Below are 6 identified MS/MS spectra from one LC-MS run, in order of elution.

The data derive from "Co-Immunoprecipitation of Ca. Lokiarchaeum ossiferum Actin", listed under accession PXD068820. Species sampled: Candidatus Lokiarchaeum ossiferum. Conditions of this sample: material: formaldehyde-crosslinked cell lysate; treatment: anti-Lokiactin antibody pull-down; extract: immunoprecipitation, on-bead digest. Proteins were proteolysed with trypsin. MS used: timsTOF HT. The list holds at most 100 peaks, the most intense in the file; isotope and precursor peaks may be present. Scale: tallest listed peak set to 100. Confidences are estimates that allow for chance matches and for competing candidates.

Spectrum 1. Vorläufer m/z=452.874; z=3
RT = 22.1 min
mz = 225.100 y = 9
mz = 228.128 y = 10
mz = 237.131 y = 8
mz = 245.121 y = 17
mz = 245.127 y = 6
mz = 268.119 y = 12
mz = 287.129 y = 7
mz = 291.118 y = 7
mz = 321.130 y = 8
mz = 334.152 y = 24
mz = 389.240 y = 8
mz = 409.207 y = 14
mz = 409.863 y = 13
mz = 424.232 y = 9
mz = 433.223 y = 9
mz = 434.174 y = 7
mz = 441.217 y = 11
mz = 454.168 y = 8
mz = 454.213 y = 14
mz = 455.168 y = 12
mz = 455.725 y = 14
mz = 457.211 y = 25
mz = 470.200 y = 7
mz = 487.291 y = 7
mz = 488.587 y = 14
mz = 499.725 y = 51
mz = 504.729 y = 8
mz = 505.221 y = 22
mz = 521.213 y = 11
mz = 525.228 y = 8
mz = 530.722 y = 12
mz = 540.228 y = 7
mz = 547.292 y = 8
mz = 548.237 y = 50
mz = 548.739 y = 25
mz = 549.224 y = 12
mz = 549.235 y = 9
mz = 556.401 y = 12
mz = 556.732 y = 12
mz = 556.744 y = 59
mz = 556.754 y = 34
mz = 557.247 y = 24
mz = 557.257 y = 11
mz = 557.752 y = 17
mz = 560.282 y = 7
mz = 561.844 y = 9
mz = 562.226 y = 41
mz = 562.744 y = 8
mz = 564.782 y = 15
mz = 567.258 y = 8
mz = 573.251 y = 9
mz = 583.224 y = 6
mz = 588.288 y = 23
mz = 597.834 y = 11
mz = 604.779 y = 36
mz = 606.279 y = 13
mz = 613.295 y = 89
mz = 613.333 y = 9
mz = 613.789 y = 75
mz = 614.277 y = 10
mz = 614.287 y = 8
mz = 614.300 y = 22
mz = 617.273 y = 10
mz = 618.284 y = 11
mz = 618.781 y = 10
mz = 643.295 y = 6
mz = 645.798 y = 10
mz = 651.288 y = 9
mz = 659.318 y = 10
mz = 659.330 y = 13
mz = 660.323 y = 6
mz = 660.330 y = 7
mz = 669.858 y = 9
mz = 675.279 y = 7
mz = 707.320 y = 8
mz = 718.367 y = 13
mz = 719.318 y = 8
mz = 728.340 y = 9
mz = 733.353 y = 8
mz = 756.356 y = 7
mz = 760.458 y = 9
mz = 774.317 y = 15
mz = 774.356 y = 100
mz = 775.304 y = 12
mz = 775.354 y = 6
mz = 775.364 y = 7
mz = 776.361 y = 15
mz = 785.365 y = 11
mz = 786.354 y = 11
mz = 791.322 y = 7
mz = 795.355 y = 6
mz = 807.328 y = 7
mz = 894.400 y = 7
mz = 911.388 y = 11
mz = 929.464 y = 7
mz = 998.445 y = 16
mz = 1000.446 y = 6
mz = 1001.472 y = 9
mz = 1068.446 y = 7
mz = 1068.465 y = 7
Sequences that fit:
* MLNSHDAFHER [0.99]
Modified residues: none
Annotated peaks:
ion	m/z
y3	441.217
y4	588.288
y5	659.330
y6	774.356
y8	998.445
y8(2+)	499.725
y9(2+)	556.744
y10(2+)	613.295
b2	245.127
y2-17	287.129
y6-18	756.356
y7-17	894.400
y9-17(2+)	548.237
y10-17(2+)	604.779
internal-NSHD	454.168
y9-17(2+)+i	548.739
y9(2+)+i	557.247
y9(2+)+2i	557.752
y5+i	660.330
y6+i	775.354
y6+i	775.364

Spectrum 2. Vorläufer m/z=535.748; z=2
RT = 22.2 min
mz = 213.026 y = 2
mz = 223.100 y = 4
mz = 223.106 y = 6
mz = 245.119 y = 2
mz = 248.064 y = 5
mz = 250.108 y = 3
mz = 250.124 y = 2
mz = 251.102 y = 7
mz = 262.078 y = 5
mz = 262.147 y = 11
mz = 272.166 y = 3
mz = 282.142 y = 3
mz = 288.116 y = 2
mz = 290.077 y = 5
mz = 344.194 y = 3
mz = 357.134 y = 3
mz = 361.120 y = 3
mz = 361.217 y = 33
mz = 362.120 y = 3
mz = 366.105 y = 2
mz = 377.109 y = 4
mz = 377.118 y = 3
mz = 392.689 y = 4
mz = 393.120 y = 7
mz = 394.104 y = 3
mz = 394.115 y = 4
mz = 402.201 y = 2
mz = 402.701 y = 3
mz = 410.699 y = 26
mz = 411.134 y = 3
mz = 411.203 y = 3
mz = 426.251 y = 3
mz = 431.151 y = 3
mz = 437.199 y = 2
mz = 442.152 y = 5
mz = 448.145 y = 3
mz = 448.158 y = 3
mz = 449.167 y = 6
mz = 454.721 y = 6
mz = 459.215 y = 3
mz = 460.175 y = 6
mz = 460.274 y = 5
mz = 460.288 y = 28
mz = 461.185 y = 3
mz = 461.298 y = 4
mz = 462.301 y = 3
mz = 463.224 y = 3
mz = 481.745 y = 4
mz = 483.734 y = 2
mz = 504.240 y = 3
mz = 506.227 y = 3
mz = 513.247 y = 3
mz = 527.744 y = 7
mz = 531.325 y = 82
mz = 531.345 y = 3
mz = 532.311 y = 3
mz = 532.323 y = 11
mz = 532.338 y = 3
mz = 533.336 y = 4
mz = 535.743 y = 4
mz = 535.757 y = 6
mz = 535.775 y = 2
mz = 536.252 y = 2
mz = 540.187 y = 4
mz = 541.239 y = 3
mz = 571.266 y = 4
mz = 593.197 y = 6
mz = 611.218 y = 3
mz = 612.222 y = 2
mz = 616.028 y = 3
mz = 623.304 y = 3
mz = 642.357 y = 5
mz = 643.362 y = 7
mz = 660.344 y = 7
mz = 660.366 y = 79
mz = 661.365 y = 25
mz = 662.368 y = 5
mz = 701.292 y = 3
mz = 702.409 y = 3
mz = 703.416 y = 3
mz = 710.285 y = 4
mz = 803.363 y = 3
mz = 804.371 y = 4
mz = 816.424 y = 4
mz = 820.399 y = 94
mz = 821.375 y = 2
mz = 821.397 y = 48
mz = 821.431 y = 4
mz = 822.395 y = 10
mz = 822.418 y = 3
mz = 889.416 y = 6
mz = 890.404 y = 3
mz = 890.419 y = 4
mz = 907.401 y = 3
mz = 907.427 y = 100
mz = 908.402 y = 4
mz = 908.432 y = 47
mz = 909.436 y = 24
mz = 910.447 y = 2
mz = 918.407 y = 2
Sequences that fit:
* YSC[Carbamidomethyl]EAVVSR [0.99]
Modified residues: carbamidomethylation on C3
Annotated peaks:
ion	m/z
y2	262.147
y3	361.217
y4	460.288
y5	531.325
y6	660.366
y7	820.399
y7(2+)	410.699
y8	907.427
b2	251.102
b3	411.134
b5	611.218
b6	710.285
y2-17	245.119
y3-17	344.194
y6-18	642.357
y7-17	803.363
y8-18	889.416
y8-17	890.404
b3-18	393.120
b5-18	593.197
a2	223.106
internal-C[Carbamidomethyl]E	290.077
internal-C[Carbamidomethyl]EA	361.120
internal-SC[Carbamidomethyl]E	377.109
internal-SC[Carbamidomethyl]EA	448.145
y7(2+)+i	411.203
b5+i	612.222
y6+i	661.365
y6+2i	662.368
y7+i	821.397
y7+2i	822.395
y8-18+i	890.419
y8+i	908.432
y8+2i	909.436
y8+3i	910.447

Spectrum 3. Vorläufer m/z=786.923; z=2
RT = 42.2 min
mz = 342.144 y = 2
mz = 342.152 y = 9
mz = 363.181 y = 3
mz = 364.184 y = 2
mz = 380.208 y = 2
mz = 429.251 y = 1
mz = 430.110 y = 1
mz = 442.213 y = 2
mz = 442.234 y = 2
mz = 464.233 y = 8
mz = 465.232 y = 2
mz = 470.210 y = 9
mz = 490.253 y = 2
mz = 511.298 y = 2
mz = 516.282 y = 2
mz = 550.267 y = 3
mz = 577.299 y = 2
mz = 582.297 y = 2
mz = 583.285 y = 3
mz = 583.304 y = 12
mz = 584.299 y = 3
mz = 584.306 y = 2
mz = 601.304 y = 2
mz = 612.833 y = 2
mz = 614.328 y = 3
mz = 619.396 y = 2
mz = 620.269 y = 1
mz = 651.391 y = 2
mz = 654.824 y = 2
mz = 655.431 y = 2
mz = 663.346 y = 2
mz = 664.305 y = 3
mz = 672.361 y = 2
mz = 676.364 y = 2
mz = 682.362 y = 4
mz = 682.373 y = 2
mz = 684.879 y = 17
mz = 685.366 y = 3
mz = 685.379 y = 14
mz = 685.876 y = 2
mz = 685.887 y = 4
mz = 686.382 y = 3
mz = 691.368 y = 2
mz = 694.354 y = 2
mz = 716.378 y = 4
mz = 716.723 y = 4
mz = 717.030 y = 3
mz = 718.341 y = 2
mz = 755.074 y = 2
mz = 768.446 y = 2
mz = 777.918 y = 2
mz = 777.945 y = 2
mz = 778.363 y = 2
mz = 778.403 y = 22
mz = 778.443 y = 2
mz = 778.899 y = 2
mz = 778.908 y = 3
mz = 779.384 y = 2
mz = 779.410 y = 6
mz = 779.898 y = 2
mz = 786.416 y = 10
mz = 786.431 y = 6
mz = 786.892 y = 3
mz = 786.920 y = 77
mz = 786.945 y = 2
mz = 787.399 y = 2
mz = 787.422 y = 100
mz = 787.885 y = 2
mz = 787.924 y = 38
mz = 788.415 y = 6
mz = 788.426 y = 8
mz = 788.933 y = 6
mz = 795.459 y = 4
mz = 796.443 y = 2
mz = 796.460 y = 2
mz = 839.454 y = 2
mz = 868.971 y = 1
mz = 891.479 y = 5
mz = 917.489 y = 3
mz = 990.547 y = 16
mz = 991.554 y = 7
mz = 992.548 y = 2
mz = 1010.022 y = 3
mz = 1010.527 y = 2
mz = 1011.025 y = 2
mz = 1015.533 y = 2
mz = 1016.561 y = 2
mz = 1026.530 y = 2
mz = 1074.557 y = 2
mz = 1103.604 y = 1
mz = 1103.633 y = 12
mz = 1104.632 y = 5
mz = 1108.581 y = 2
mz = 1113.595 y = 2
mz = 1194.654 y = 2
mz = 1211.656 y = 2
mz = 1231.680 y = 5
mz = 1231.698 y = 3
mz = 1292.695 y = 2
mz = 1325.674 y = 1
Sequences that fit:
* GFHQIVLSNLTDTK [0.99]
Modified residues: none
Annotated peaks:
ion	m/z
y3	363.181
y4	464.233
y6	691.368
y7	778.403
y8	891.479
y9	990.547
y10	1103.633
y11	1231.698
y12(2+)	684.879
b3	342.152
b4	470.210
b5	583.304
b6	682.362
b7	795.459
b12	1325.674
b12(2+)	663.346
y12-17(2+)	676.364
b9-17(2+)	490.253
b12-17(2+)	654.824
parent-18(2+)	777.918
parent(2+)	786.920
y4+i	465.232
b5+i	584.306
y12(2+)+i	685.379
y12(2+)+2i	685.876
y12(2+)+2i	685.887
y12(2+)+3i	686.382
parent(2+)+i	787.422
parent(2+)+2i	787.924
parent(2+)+3i	788.426
b7+i	796.460
y9+i	991.554
y9+2i	992.548
y10+i	1104.632

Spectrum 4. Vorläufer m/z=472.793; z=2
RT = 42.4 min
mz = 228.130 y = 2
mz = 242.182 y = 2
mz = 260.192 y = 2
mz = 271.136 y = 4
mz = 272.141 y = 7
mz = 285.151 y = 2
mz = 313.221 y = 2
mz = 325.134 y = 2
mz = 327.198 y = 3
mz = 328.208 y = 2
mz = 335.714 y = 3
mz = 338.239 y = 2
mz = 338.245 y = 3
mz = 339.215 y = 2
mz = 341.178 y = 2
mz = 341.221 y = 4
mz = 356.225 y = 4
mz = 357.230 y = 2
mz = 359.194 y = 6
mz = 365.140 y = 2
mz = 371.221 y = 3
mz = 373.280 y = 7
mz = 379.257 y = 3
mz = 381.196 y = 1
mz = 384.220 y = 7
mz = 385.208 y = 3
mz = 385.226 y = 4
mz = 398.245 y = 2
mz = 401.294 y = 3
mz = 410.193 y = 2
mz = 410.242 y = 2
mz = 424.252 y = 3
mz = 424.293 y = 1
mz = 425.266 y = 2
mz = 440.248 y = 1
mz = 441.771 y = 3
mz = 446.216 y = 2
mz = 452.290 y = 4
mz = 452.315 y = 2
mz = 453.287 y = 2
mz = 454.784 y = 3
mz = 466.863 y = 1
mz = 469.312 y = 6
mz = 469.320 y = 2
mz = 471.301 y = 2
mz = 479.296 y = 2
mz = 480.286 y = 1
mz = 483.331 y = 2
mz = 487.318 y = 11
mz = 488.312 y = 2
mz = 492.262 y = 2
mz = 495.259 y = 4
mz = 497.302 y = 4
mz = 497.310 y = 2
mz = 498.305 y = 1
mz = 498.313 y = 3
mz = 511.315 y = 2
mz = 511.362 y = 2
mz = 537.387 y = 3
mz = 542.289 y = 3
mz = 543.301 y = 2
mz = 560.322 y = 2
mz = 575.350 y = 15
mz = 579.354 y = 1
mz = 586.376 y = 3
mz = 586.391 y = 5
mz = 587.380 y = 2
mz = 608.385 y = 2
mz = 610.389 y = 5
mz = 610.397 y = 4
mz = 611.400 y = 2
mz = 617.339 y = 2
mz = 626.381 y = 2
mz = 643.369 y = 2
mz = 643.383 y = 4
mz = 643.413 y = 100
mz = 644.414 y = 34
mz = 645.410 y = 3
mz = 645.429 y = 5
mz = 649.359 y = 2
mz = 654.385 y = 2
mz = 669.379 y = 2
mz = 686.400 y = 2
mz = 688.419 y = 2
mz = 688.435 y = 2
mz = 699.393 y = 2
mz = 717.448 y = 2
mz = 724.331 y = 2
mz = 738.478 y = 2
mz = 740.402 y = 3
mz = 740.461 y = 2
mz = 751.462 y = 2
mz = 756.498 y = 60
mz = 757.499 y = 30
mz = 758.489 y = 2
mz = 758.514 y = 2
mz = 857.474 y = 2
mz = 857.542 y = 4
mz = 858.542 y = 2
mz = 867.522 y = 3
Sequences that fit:
* STLGVNLLK [0.99]
Modified residues: none
Annotated peaks:
ion	m/z
y2	260.192
y3	373.280
y4	487.318
y5	586.391
y6	643.413
y7	756.498
y8	857.542
b4	359.194
y4-18	469.312
y6-17	626.381
b4-18	341.178
b5-18	440.248
internal-LGVN	384.220
internal-LGVN+i	385.226
y6+i	644.414
y7+i	757.499
y8+i	858.542

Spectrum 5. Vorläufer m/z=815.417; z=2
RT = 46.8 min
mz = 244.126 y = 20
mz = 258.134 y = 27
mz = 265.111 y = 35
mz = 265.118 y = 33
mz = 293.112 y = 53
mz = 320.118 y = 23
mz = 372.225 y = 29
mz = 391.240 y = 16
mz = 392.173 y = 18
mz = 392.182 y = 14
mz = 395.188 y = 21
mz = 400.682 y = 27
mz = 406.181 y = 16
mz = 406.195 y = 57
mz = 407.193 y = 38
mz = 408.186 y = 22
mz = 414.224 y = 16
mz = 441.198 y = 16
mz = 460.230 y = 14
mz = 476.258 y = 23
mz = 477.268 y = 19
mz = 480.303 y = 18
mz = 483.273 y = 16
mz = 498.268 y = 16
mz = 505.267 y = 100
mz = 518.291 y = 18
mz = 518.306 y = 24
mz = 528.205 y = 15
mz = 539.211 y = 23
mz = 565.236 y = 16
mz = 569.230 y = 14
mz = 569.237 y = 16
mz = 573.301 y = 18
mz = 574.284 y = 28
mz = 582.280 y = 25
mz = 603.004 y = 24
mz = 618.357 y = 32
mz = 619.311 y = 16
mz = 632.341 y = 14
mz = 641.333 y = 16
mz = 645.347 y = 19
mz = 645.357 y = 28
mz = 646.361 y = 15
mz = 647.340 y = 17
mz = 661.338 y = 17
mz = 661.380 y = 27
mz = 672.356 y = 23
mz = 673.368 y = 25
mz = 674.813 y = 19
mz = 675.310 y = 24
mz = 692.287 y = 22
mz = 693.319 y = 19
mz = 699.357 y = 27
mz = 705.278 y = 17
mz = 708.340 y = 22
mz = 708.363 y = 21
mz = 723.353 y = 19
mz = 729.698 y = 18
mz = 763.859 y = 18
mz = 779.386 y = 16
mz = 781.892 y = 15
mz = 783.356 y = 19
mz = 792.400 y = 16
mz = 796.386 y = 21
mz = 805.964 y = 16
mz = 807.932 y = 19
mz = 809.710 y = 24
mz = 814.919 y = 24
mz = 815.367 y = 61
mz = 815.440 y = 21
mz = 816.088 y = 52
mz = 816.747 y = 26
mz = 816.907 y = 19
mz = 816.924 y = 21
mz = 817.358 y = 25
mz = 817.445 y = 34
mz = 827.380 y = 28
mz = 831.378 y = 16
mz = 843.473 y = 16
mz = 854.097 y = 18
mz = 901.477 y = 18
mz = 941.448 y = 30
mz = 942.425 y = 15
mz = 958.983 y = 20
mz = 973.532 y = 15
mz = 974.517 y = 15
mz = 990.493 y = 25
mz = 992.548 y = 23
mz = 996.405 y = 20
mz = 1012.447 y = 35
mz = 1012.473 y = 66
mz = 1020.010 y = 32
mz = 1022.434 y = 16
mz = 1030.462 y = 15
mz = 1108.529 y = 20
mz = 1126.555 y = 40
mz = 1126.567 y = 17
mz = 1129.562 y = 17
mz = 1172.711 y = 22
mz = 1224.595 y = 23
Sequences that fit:
* YEIVLANYYEPQK [0.99]
Modified residues: none
Annotated peaks:
ion	m/z
y3	372.225
y6	827.380
y7	941.448
y8	1012.473
b2	293.112
b3	406.195
b4	505.267
b5	618.357
b9	1129.562
y9-17	1108.529
a2	265.118
a4	477.268

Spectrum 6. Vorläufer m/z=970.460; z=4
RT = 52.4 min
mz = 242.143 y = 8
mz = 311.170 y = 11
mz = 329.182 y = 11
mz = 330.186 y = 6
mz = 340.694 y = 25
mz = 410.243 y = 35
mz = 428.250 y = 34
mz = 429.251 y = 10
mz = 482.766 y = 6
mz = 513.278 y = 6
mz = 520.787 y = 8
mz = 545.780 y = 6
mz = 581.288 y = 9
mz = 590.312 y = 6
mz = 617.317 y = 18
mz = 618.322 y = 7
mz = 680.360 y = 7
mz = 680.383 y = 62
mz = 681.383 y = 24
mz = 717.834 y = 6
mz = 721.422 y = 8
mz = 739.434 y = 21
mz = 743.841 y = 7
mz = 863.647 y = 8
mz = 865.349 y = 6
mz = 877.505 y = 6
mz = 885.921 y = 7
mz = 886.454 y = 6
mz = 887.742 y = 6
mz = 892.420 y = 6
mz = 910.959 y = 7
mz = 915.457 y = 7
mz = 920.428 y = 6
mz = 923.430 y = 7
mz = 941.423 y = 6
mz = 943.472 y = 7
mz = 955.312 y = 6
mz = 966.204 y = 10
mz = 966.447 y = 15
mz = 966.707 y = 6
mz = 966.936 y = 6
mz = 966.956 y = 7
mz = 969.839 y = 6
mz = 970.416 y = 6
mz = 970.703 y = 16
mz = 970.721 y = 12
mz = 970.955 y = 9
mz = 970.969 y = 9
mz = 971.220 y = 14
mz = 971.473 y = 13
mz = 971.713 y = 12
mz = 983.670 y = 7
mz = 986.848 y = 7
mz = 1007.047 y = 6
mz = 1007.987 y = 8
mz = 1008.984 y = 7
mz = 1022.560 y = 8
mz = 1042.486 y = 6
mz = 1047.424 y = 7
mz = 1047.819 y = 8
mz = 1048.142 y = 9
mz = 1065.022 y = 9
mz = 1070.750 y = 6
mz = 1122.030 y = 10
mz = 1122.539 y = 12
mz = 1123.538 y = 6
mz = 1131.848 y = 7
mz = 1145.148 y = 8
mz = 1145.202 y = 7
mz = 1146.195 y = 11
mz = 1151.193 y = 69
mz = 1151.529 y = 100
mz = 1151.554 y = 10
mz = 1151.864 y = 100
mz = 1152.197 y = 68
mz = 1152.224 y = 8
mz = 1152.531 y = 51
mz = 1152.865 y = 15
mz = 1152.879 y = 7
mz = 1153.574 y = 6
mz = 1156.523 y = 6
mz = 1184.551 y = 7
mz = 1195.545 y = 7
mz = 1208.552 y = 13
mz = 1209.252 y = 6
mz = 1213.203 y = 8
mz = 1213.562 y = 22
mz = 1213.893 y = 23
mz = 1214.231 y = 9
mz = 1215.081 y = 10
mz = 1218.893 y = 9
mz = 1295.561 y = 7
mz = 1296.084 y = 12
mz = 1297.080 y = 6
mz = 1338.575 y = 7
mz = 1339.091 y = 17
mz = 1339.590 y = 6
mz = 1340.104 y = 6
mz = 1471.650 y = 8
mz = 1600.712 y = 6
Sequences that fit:
* LQSVPTIAETYSC[Carbamidomethyl]DADIEDPLHEDTDSPVPGLTHR [0.90]
Modified residues: carbamidomethylation on C13
Annotated peaks:
ion	m/z
y6	680.383
y6(2+)	340.694
y11(2+)	590.312
y17(2+)	943.472
y18(2+)	1007.987
y20(2+)	1122.030
y22(2+)	1215.081
y24(2+)	1338.575
y31(3+)	1151.193
y33(3+)	1213.203
b3	329.182
b4	428.250
b7	739.434
b3-18	311.170
b4-18	410.243
b7-18	721.422
b10-18	1022.560
parent-17(4+)	966.204
b4+i	429.251
y6+i	681.383
parent-17(4+)+i	966.447
y20(2+)+i	1122.539
y31(3+)+i	1151.529
y31(3+)+2i	1151.864
y31(3+)+3i	1152.197